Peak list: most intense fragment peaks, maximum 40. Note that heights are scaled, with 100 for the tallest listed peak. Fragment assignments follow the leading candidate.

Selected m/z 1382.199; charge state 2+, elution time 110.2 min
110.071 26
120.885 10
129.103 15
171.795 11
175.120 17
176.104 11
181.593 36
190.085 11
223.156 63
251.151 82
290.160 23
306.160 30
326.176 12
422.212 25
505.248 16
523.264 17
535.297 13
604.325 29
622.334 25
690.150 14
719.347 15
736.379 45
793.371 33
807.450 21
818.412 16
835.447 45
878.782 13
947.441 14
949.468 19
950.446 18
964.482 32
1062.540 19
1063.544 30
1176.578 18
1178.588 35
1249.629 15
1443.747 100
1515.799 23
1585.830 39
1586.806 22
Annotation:
y1 +R	175.120
y2 +M	306.160
y6	793.371
y8 +GV	949.468
y9 +L	1062.540
y10 +N	1176.578
y13 +PGL	1443.747
y15 +AA	1585.830
b2 +HL	251.151
b4 +GN	422.212
b5 +T	523.264
b6 +V	622.334
b7 +N	736.379
b8 +V	835.447
b9 +E	964.482
b10 +V	1063.544
b11 +D	1178.588
b12 +A	1249.629
b3-H2O	290.160
b5-H2O	505.248
b6-H2O	604.325
b7-NH3	719.347
b8-NH3	818.412
b9-NH3	947.441
a2	223.156
a8	807.450
immonium H	110.071
Possible peptides:
#1 HLGNTVNVEVDAAPGLNLGVIMNEMR - 0.99
Formula: C117H195N35O38S2; Monoisotopic mass: 2762.3844 Da; Backbone bonds with an ion: 17 of 25

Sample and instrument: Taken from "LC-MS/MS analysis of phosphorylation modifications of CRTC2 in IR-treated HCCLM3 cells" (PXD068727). The specimen is from Homo sapiens. Conditions of this sample: strain: HCCLM3; material: cells; treatment: ionizing irradiation; extract: CRTC2 pull-down, tryptic digest. Proteolytic enzyme: trypsin. Peptides were fragmented with HCD and the spectra were recorded on Orbitrap Eclipse.